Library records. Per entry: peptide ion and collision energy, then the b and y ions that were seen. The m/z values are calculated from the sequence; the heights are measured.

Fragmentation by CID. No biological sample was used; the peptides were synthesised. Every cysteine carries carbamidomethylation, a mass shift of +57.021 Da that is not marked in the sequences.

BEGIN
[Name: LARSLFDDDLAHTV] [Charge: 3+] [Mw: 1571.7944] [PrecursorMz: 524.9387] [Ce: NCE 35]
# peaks
  [185.128,60] b2
  [219.134,50] y2
  [270.661,90] y5++
  [328.174,60] y6++
  [341.230,70] b3
  [344.711,170] b6++
  [356.193,190] y3
  [385.688,110] y7++
  [402.224,619] b7++
  [427.230,999] y4
  [428.262,240] b4
  [443.201,190] y8++
  [459.738,490] b8++
  [516.735,140] y9++
  [517.251,509] b9++
  [540.314,420] y5
  [541.346,440] b5
  [573.277,10] y10++
  [573.793,619] b10++
  [609.312,100] b11++
  [616.793,20] y11++
  [655.341,420] y6
  [677.841,270] b12++
  [688.414,390] b6
  [694.844,170] y12++
  [728.365,260] b13++
  [730.362,120] y13++
  [770.368,320] y7
  [803.441,200] b7
  [885.395,270] y8
  [918.468,70] b8
  [1032.463,30] y9
  [1033.495,240] b9
END

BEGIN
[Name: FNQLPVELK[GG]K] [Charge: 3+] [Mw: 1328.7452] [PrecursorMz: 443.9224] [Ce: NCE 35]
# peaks
  [147.113,40] y1
  [251.671,60] y3++
  [262.119,180] b2
  [316.192,90] y4++
  [365.727,30] y5++
  [389.251,370] y2
  [390.177,220] b3
  [414.253,709] y6++
  [502.335,759] y3
  [503.261,819] b4
  [534.824,190] y8++
  [592.327,220] b9++
  [600.314,759] b5
  [631.377,999] y4
  [699.382,220] b6
  [730.446,100] y5
  [827.499,90] y6
  [828.425,190] b7
  [941.509,10] b8
END

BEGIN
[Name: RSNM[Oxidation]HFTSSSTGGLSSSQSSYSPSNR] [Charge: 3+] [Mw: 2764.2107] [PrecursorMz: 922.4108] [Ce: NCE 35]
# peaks
  [289.162,20] y2
  [321.642,20] b5++
  [358.183,41] b3
  [376.194,31] y3
  [395.177,41] b6++
  [445.701,71] b7++
  [473.247,754] y4
  [489.217,51] b8++
  [505.219,41] b4
  [513.236,20] y9++
  [532.733,31] b9++
  [556.752,31] y10++
  [560.279,866] y5
  [576.249,31] b10++
  [600.268,41] y11++
  [626.772,71] b11++
  [642.278,173] b5
  [643.784,82] y12++
  [655.283,122] b12++
  [683.794,510] b13++
  [700.326,122] y13++
  [723.342,285] y6
  [728.837,51] y14++
  [740.336,591] b14++
  [757.348,173] y15++
  [783.852,377] b15++
  [789.346,306] b6
  [807.871,102] y16++
  [810.374,489] y7
  [827.368,173] b16++
  [851.387,51] y17++
  [870.884,92] b17++
  [890.394,265] b7
  [894.903,112] y18++
  [897.406,652] y8
  [934.913,112] b18++
  [938.419,51] y19++
  [977.426,61] b8
  [978.429,296] b19++
  [988.943,31] y20++
  [1021.945,173] b20++
  [1025.465,275] y9
  [1062.477,71] y21++
  [1064.458,51] b9
  [1103.477,744] b21++
  [1112.497,316] y10
  [1131.007,82] y22++
  [1146.993,999] b22++
  [1151.490,71] b10
  [1195.519,10] b23++
  [1199.529,387] y11
  [1204.525,41] y23++
  [1239.035,51] b24++
  [1252.537,122] b11
  [1261.546,31] y24++
  [1286.561,540] y12
  [1296.057,112] b25++
  [1309.559,51] b12
  [1366.580,61] b13
  [1399.645,82] y13
  [1456.666,51] y14
  [1479.665,61] b14
  [1513.688,92] y15
  [1566.697,10] b15
  [1614.735,31] y16
  [1701.767,20] y17
END

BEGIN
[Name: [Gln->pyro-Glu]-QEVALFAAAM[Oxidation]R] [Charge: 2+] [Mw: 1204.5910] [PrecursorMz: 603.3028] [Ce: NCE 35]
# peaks
  [322.154,80] y2
  [340.150,120] b3
  [341.671,20] y6++
  [393.191,260] y3
  [411.187,490] b4
  [433.731,30] y8++
  [464.229,420] y4
  [483.266,60] y9++
  [524.271,699] b5
  [535.266,819] y5
  [671.340,559] b6
  [682.334,999] y6
  [742.377,340] b7
  [795.418,190] y7
  [813.414,200] b8
  [866.455,50] y8
  [884.451,70] b9
  [1031.487,40] b10
END

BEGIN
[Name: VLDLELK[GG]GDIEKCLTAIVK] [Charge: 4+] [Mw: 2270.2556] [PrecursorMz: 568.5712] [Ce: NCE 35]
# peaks
  [213.160,40] b2
  [328.187,20] b3
  [430.302,10] y4
  [449.583,10] y12+++
  [463.271,10] b7++
  [466.784,10] y8++
  [530.296,80] y13+++
  [531.350,50] y5
  [549.295,30] b9++
  [587.847,30] y10++
  [605.838,10] b10++
  [611.005,30] y15+++
  [645.360,30] y11++
  [648.699,70] y16+++
  [673.871,130] y12++
  [683.397,20] b6
  [687.042,999] y17+++
  [724.736,250] y18+++
  [794.940,30] y13++
  [851.482,20] y14++
  [916.003,30] y15++
END

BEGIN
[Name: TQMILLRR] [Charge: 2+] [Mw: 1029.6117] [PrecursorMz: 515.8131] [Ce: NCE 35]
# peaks
  [175.119,522] y1
  [230.114,810] b2
  [279.198,22] y4++
  [331.220,122] y2
  [335.740,111] y5++
  [361.154,422] b3
  [401.260,433] y6++
  [428.757,89] b7++
  [444.304,266] y3
  [465.289,300] y7++
  [474.238,211] b4
  [557.388,344] y4
  [587.322,111] b5
  [670.472,255] y5
  [700.406,133] b6
  [801.513,322] y6
  [856.507,999] b7
  [929.571,11] y7
END

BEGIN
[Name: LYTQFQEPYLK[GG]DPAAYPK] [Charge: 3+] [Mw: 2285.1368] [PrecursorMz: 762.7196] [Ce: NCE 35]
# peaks
  [244.166,40] y2
  [277.155,60] b2
  [378.202,30] b3
  [407.229,40] y3
  [478.266,20] y4
  [502.264,100] y8++
  [506.261,10] b4
  [558.806,110] y9++
  [640.338,10] y10++
  [646.356,320] y6
  [653.329,50] b5
  [688.864,420] y11++
  [753.385,80] y12++
  [781.388,20] b6
  [817.415,80] y13++
  [820.901,20] b12++
  [890.949,390] y14++
  [910.430,50] b7
  [940.465,10] b15++
  [954.978,140] y15++
  [1003.521,60] y8
  [1005.502,999] y16++
  [1007.483,30] b8
  [1021.997,30] b16++
  [1087.034,70] y17++
  [1116.605,10] y9
  [1170.547,20] b9
  [1283.631,20] b10
  [1376.721,10] y11
END

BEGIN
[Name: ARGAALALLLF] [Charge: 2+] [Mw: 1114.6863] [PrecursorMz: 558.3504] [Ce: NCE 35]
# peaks
  [166.086,10] y1
  [279.170,100] y2
  [362.727,30] b8++
  [392.254,40] y3
  [419.269,559] b9++
  [475.811,999] b10++
  [505.338,20] y4
  [540.325,60] b6
  [611.362,30] b7
  [724.446,100] b8
  [837.531,330] b9
  [950.615,50] b10
END

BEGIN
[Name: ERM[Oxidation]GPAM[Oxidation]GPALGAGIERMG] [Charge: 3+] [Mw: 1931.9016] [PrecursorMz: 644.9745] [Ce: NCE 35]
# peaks
  [207.080,10] y2
  [286.151,20] b2
  [294.134,10] b5++
  [303.157,20] y5++
  [329.652,20] b6++
  [363.181,80] y3
  [367.187,30] y7++
  [395.697,30] y8++
  [403.170,40] b7++
  [431.681,40] b8++
  [433.186,70] b3
  [452.239,70] y9++
  [480.207,50] b9++
  [490.208,20] b4
  [492.223,260] y4
  [515.726,200] b10++
  [536.284,150] y11++
  [564.795,140] y12++
  [572.268,999] b11++
  [587.261,90] b5
  [600.779,170] b12++
  [605.308,230] y5
  [636.297,400] b13++
  [638.313,10] y13++
  [658.298,20] b6
  [662.329,480] y6
  [664.808,130] b14++
  [673.831,20] y14++
  [721.350,230] b15++
  [722.358,100] y15++
  [733.366,220] y7
  [750.869,30] y16++
  [785.871,130] b16++
  [790.388,989] y8
  [805.333,60] b7
  [824.386,140] y17++
  [862.355,70] b8
  [863.922,160] b17++
  [902.437,40] y18++
  [903.472,210] y9
  [959.407,10] b9
  [974.509,30] y10
  [1030.444,50] b10
  [1071.562,50] y11
  [1128.583,30] y12
  [1143.529,20] b11
END

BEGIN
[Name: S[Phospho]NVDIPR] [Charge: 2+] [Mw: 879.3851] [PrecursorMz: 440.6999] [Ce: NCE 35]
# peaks
  [175.119,40] y1
  [272.172,999] y2
  [282.049,40] b2
  [300.179,40] y5++
  [357.201,30] y6++
  [381.117,350] b3
  [385.256,260] y3
  [496.144,100] b4
  [500.283,539] y4
  [599.351,110] y5
  [609.228,370] b5
  [706.281,20] b6
END

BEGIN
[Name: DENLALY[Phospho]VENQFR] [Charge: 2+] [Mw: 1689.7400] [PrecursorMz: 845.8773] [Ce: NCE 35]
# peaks
  [245.077,30] b2
  [322.187,170] y2
  [359.120,140] b3
  [450.246,110] y3
  [472.204,180] b4
  [543.241,270] b5
  [564.289,420] y4
  [610.279,10] y9++
  [656.325,300] b6
  [666.821,10] y10++
  [693.331,310] y5
  [723.842,60] y11++
  [788.364,40] y12++
  [792.400,509] y6
  [899.355,250] b7
  [998.423,180] b8
  [1035.430,999] y7
  [1127.466,260] b9
  [1148.514,679] y8
  [1219.551,619] y9
  [1241.509,80] b10
  [1332.635,50] y10
  [1369.567,210] b11
  [1516.636,100] b12
END

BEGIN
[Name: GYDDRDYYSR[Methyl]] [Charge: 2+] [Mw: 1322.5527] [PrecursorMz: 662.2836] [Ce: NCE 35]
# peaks
  [189.135,10] y1
  [276.167,10] y2
  [437.214,539] y6++
  [439.230,30] y3
  [494.728,999] y7++
  [552.241,70] y8++
  [602.293,260] y4
  [607.247,30] b5
  [717.320,90] y5
  [722.274,220] b6
  [885.337,20] b7
  [1048.401,40] b8
  [1135.433,80] b9
END